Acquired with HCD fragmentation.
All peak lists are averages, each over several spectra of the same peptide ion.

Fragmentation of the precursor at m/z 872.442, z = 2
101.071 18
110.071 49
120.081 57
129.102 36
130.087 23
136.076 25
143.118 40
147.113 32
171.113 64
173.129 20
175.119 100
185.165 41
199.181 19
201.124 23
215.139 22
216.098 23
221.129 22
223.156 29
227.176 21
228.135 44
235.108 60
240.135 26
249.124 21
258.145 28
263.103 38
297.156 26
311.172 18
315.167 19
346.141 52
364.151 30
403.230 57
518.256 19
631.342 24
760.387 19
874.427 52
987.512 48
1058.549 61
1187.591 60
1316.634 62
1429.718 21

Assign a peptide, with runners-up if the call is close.
1. VAGSLEEALNELDLDR - 0.99

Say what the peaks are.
{"143.118": "a2", "171.113": "b2", "173.129": "internal-SL-CO", "175.119": "y1", "201.124": "internal-SL", "216.098": "internal-AGS", "228.135": "b3", "240.135": "internal-GSL-H2O", "258.145": "internal-GSL", "297.156": "b4-H2O", "315.167": "b4", "403.230": "y3", "518.256": "y4", "631.342": "y5", "760.387": "y6", "874.427": "y7", "987.512": "y8", "1058.549": "y9", "1187.591": "y10", "1316.634": "y11", "1429.718": "y12"}

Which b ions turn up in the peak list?
b2, b3 and b4.

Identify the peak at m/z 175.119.
The m/z 175.119 peak is y1, meaning the last residue (R), charge 1+.

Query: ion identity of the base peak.
The m/z 175.119 peak is y1, meaning the last residue (R), charge 1+.

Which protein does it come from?
Glutamine synthetase (glnA, P0A9C5), residues 411 to 426.